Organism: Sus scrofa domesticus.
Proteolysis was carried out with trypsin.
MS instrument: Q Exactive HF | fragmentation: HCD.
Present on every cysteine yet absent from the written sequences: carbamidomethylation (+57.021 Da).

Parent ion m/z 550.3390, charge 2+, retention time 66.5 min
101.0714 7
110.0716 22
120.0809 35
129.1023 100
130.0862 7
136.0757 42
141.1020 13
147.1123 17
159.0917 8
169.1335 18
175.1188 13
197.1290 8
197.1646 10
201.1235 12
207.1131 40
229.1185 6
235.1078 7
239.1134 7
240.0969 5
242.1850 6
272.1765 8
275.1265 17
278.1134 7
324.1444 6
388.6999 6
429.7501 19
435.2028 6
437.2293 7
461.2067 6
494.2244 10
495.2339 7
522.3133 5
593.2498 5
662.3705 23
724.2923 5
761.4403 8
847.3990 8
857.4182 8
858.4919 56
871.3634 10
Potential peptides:
* KLPVSLESVK (confidence 90%)
Modified residues: none
Molecular formula: C50H90N12O15
Monoisotopic mass: 1098.6649 Da
Error: -1.3 ppm
Intensity explained: 39%
Bond coverage: 4 of 9
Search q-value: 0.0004
Measured neutral mass: 1098.663 Da
Order not shown by the fragments: K1-L2, S5-V9
Ion assignments:
m/z 129.1023: y1-H2O
m/z 130.0862: y1-NH3
m/z 147.1123: y1
m/z 242.1850: b2
m/z 429.7501: y8++
m/z 662.3705: y6
m/z 761.4403: y7
m/z 858.4919: y8